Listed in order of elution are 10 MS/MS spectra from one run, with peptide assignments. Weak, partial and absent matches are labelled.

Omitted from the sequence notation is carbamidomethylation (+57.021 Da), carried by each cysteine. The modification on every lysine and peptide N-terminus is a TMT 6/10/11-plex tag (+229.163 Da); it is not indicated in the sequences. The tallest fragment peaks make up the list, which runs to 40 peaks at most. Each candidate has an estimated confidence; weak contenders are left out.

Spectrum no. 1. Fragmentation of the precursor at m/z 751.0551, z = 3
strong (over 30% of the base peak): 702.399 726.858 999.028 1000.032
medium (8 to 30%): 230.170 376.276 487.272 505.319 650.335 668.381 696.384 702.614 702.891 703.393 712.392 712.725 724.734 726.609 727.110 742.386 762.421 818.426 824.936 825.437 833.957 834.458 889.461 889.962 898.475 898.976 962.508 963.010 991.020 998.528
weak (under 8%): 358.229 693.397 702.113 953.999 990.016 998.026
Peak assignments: y1 +K 376.276, y2 +E 505.319, y4 +QE 762.421, y7^2 +SKE 668.381, b1 +Q 358.229, b2 +E 487.272, b3 +Y 650.335, y8-H3PO4^2 702.891, y10-H3PO4^2 833.957, y11-H3PO4^2 898.475, b5-H3PO4 818.426, b8-H3PO4^2 696.384, b10-H3PO4^2 824.936, b11-H3PO4^2 889.461, int(SKEQ) 702.399, tag ion 230.170, y8-H3PO4^2 13C 703.393, b10-H3PO4^2 13C 825.437, y10-H3PO4^2 13C 834.458, b11-H3PO4^2 13C 889.962, y11-H3PO4^2 13C 898.976
Best hit: QEYVS[+79.9663]SKEQEEK
Confidence in the match: fairly confident, 95%
Molecular formula: C86[13C]12H159N19[15N]3O35P | Precursor mass error: +2.0 ppm | Intensity explained: 46% | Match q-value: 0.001

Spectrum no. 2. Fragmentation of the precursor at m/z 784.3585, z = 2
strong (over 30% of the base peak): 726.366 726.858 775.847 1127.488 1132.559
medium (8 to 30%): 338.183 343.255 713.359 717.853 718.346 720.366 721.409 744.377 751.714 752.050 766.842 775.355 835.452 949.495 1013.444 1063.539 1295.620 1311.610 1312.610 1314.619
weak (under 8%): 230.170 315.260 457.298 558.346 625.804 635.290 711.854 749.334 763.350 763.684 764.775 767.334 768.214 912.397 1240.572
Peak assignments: y2 +YR 338.183, b1 +I 343.255, b2 +N 457.298, b3 +T 558.346, b4 +Y 721.409, b5 +N 835.452, b6 +N 949.495, b7 +N 1063.539, y5-H3PO4 635.290, y6-H3PO4 749.334, y7-H3PO4 912.397, y8-H3PO4 1013.444, y9-H3PO4 1127.488, b8-H3PO4 1132.559, b9-H3PO4 1295.620, a1 315.260, parent-H2O^2 775.355, parent-NH3^2 775.847, tag ion 230.170
Best hit: INTYNNNS[+79.9663]YR
Confidence in the match: confident, 99%
Molecular formula: C61[13C]4H100N18[15N]O24P | Precursor mass error: -0.4 ppm | Intensity explained: 43% | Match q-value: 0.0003

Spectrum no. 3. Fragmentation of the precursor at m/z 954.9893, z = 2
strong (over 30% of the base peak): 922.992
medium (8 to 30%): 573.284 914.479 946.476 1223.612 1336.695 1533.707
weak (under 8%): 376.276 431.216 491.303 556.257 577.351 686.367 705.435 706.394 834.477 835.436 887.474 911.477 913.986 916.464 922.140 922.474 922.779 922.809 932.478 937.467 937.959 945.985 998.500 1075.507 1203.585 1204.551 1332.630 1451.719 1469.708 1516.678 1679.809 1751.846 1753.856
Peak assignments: y1 +K 376.276, y3 +SN 577.351, y4 +E 706.394, y5 +E 835.436, y6 +Y 998.500, y8 +PQ 1223.612, y9 +L 1336.695, y10 +D 1451.719, b3 +NND 573.284, b4 +L 686.367, b6 +PQ 911.477, b8 +YE 1203.585, b9 +E 1332.630, b11 +SN 1533.707, b3-NH3 556.257, b11-NH3 1516.678, parent-H2O^2 945.985, parent-NH3^2 946.476
Best hit: NNDLPQYEESNK
Confidence in the match: confident, 99%
Molecular formula: C76[13C]8H131N19[15N]2O29 | Precursor mass error: +0.5 ppm | Intensity explained: 40% | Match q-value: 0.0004

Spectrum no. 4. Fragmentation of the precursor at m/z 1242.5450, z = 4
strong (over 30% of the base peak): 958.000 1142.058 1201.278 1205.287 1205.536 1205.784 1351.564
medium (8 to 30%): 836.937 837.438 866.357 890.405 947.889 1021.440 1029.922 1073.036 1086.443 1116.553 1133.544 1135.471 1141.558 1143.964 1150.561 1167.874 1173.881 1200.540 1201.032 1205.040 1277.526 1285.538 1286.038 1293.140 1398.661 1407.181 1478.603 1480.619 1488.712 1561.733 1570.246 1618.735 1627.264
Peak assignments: y12^2 836.937, y14^2 +LE 958.000, y25^2 1618.735, b6 890.405, b7 +M 1021.440, b10 +NTD 1351.564, b13^2 +EHN 866.357, b14^2 +Y 947.889, b16^2 +YN 1086.443, b20^2 1285.538, y18-H3PO4^2 1150.561, y12^2 13C 837.438, b20^2 13C 1286.038
Best hit: DSTENNMNTDEHNYYNNGNISS[+79.9663]NDLENNIQTNNRNNNK
Confidence in the match: tentative, 45%
Also possible: DSTENNMNTDEHNYYNNGNIS[+79.9663]SNDLENNIQTNNRNNNK (tentative, 40%)

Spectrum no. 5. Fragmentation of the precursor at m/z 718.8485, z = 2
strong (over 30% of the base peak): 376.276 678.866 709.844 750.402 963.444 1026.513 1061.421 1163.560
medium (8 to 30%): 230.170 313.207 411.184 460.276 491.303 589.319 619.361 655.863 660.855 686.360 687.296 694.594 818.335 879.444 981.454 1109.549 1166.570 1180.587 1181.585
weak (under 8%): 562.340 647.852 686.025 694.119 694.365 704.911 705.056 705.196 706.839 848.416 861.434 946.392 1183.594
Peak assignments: y1 +K 376.276, y2 +D 491.303, y3 +A 562.340, y4 +G 619.361, y5 +M 750.402, y6 +E 879.444, y7 +F 1026.513, b1 +T[+79.9663] 411.184, b3 +FE 687.296, b4 +M 818.335, b6 +GA 946.392, b7 +D 1061.421, y6-H2O 861.434, b2-H3PO4 460.276, b3-H3PO4 589.319, b6-H3PO4 848.416, b7-H3PO4 963.444, parent-H2O^2 709.844, tag ion 230.170
Best hit: T[+79.9663]FEMGADK
Confidence in the match: confident, 99%
Molecular formula: C54[13C]8H100N11[15N]2O21PS | Precursor mass error: +0.0 ppm | Intensity explained: 54% | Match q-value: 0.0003

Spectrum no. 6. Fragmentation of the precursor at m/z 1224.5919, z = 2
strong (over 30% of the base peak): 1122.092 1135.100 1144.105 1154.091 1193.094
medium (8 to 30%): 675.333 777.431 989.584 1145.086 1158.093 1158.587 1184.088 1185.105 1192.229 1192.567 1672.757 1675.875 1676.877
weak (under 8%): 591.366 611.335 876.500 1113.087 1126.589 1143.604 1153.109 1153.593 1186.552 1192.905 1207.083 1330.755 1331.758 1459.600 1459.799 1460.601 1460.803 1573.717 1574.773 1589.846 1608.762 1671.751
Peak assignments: y3 +NTK 591.366, y5 +GE 777.431, y6 +V 876.500, y7 +L 989.584, y10 +NNI 1330.755, y11 +E 1459.799, y13 +SE 1675.875, b10 1459.600, b12 +LV 1671.751, b4-H3PO4 675.333, y10 13C 1331.758, b10 13C 1460.601
Best hit: M[+15.9949]NTT[+79.9663]SEENNILVGENTK
Confidence in the match: tentative, 50%
Also possible: M[+15.9949]NT[+79.9663]TSEENNILVGENTK (doubtful, 25%); M[+15.9949]NTTS[+79.9663]EENNILVGENTK (doubtful, 10%)

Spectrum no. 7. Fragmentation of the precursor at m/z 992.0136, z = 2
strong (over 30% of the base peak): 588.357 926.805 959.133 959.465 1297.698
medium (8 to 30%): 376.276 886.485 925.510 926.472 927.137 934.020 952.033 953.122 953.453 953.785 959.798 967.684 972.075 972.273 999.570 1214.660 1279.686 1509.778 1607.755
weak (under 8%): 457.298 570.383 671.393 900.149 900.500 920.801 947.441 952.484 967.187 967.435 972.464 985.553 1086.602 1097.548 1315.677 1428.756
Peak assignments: y1 +K 376.276, y3 +PD 588.357, y7 1097.548, b2 +NI 457.298, b3 +L 570.383, b6 +SND 886.485, b7 +V 985.553, b8 +T 1086.602, b9 +Q 1214.660, b12 +T[+79.9663]PD 1607.755, y4-H3PO4 671.393, y6-H3PO4 900.500, y7-H3PO4 999.570, y10-H3PO4 1315.677, y11-H3PO4 1428.756, b10-H3PO4 1297.698, b12-H3PO4 1509.778
Best hit: NILSNDVTQT[+79.9663]PDK
Confidence in the match: confident, 99%
Molecular formula: C76[13C]8H142N19[15N]2O31P | Precursor mass error: -0.0 ppm | Intensity explained: 38% | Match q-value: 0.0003

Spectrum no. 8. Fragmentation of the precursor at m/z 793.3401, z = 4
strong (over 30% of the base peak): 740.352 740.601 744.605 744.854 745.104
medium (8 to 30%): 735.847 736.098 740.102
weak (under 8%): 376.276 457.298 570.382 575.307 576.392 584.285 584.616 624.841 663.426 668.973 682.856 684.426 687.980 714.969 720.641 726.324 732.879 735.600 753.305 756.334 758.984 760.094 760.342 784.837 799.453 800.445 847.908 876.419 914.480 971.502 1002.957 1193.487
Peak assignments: y1 +K 376.276, y7^2 575.307, y8^2 +V 624.841, y10^2 +TD 732.879, y13^3 +GND 584.285, b2 +NI 457.298, b3 +L 570.382, b4 +N 684.426, b5 +D 799.453, b6 +D 914.480, b7 +G 971.502
Best hit: NILNDDGS[+79.9663]S[+79.9663]DGNDTDVHSMFDRK
Confidence in the match: fairly confident, 85%
Also possible: other (doubtful, 15%)
Molecular formula: C118[13C]8H200N34[15N]2O53P2S | Precursor mass error: -4.8 ppm | Intensity explained: 9% | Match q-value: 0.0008

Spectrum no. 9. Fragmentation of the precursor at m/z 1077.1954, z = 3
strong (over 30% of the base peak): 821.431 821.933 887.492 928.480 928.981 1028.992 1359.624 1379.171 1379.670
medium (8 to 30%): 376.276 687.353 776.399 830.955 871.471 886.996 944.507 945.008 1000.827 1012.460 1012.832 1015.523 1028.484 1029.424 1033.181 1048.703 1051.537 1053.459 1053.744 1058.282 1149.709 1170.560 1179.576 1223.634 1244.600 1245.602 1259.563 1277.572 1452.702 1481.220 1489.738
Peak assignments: y1 +K 376.276, b4 687.353, b7 +SLQ 1015.523, b9 +ND 1244.600, b10 +D 1359.624, y13-H3PO4^2 886.996, y14-H3PO4^2 944.507, y13-H3PO4^2 13C 887.492, y14-H3PO4^2 13C 945.008, b9 13C 1245.602
Best hit: DENVSLQNDDIMSLIS[+79.9663]ERLQEDK
Confidence in the match: doubtful, 35%
Also possible: DENVSLQNDDIMS[+79.9663]LISERLQEDK (doubtful, 20%); other (tentative, 45%)

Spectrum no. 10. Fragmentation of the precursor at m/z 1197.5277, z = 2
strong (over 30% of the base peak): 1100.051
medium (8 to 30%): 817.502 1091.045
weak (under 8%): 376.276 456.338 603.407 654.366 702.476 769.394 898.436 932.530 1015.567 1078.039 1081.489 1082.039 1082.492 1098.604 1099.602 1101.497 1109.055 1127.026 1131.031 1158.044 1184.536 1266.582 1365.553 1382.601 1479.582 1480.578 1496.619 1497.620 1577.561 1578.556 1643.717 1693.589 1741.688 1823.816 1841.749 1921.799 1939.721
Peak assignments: y1 +K 376.276, y3 +YD 654.366, y4 +D 769.394, y5 +E 898.436, y10 1577.561, b2 +II 456.338, b3 +F 603.407, b4 +V 702.476, b5 +D 817.502, b6 +D 932.530, b10 1496.619, y7-H3PO4 1082.492, y10-H3PO4 1479.582, b7-H3PO4 1015.567, y10-H3PO4 13C 1480.578, b10 13C 1497.620, y10 13C 1578.556
Best hit: IIFVDDT[+79.9663]TS[+79.9663]DEDYDK
Confidence in the match: tentative, 60%
Also possible: IIFVDDTT[+79.9663]S[+79.9663]DEDYDK (doubtful, 25%); IIFVDDT[+79.9663]T[+79.9663]SDEDYDK (doubtful, 10%)

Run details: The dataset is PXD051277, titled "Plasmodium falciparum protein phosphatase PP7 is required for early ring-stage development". The sample was sourced from Plasmodium falciparum 3D7. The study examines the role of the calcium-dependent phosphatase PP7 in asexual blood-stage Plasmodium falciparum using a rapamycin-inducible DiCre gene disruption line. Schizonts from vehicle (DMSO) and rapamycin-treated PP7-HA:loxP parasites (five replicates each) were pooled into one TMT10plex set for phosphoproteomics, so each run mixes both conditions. Digestion of the proteins employed trypsin. Instrument = Orbitrap Eclipse; fragmentation = CID.